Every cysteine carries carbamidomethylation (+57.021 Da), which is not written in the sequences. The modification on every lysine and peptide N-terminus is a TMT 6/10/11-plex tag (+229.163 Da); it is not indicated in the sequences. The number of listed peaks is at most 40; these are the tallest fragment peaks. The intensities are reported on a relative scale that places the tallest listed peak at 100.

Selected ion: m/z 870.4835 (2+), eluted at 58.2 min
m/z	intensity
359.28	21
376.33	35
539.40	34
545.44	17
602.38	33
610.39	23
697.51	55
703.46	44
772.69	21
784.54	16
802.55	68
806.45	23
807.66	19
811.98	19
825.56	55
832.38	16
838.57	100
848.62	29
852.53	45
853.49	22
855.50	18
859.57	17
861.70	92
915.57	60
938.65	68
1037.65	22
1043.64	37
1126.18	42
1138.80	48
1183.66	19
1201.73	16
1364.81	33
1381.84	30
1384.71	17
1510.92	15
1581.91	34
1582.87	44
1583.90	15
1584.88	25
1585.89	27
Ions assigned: {"376.33": "y_1 +K", "539.40": "y_2 +Y", "610.39": "y_3 +A", "697.51": "y_4 +S", "825.56": "y_5 +Q", "938.65": "y_6 +I", "1037.65": "y_7 +V", "1138.80": "y_8 +T", "1381.84": "y_10 +NE", "359.28": "b_1 +E", "602.38": "b_3 +NE", "703.46": "b_4 +T", "802.55": "b_5 +V", "915.57": "b_6 +I", "1043.64": "b_7 +Q", "1201.73": "b_9 +SA", "1364.81": "b_10 +Y", "784.54": "b_5-H2O", "1183.66": "b_9-H2O", "861.70": "prec-H2O 2+"}
Leading candidate: ENETVIQSAYK
Certainty: confident, 99%
Other candidates: none close
Mods: only the fixed ones; Chemical formula: C71[13C]8H128N16[15N]2O25; Calculated monoisotopic mass: 1738.9507 Da; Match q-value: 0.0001; From protein: Probable ATP-dependent RNA helicase DDX60-like (DDX60L, Q5H9U9); Protein positions: 202-212; Taxon: Homo sapiens; Residues whose order the peaks leave open: N2-E3

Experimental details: The material is from Homo sapiens. Conditions of this sample: run type: fraction series; strain: Jurkat; material: cells; health: T-cell acute lymphoblastic leukemia cell line; time: 4 hours; tmt channels: vehicle (DMSO) x3, ALV1 1 µM, ALV2 1 µM; fraction: 17. Digestion protease: trypsin. Run on Orbitrap Fusion Lumos, fragmented with CID. Expect fragment mass errors of up to 0.5 m/z.